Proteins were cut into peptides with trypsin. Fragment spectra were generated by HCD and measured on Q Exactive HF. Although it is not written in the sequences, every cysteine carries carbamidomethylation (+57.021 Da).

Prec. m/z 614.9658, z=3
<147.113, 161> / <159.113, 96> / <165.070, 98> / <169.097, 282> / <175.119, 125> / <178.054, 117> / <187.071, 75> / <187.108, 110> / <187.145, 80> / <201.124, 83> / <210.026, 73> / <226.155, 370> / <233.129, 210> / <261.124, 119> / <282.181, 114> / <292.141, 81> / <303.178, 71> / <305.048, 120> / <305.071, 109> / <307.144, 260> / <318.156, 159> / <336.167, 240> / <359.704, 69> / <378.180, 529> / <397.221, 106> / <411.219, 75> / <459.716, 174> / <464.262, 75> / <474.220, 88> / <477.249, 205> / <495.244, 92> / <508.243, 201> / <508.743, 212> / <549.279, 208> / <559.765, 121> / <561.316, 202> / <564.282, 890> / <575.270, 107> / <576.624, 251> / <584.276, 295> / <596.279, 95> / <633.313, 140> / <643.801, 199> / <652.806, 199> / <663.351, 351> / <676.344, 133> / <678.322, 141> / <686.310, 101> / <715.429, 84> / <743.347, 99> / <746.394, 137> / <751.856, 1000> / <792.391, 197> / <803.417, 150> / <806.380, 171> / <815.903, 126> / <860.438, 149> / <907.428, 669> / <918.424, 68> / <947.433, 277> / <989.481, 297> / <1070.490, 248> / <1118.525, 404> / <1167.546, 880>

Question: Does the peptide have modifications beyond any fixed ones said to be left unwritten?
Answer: Nope.

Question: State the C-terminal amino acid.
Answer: R (arginine).

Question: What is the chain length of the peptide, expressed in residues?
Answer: Residues: 15.

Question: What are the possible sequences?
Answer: DPKPTHPYTQESTWR (prob. 0.99)

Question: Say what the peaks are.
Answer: [(751.856, "y12++"), (1167.546, "y9+"), (907.428, "y7+"), (584.276, "y9++"), (576.624, "y14+++"), (1070.490, "y8+"), (336.167, "internal PTH"), (549.279, "y4+"), (561.316, "internal PKPTH"), (643.801, "y10-H2O++"), (652.806, "y10++"), (806.380, "y6+"), (318.156, "internal PTH-H2O"), (678.322, "y5+"), (676.344, "b6+"), (815.903, "y13++"), (175.119, "y1+"), (575.270, "y9-H2O++"), (743.347, "y12-NH3++"), (464.262, "internal KPTH")]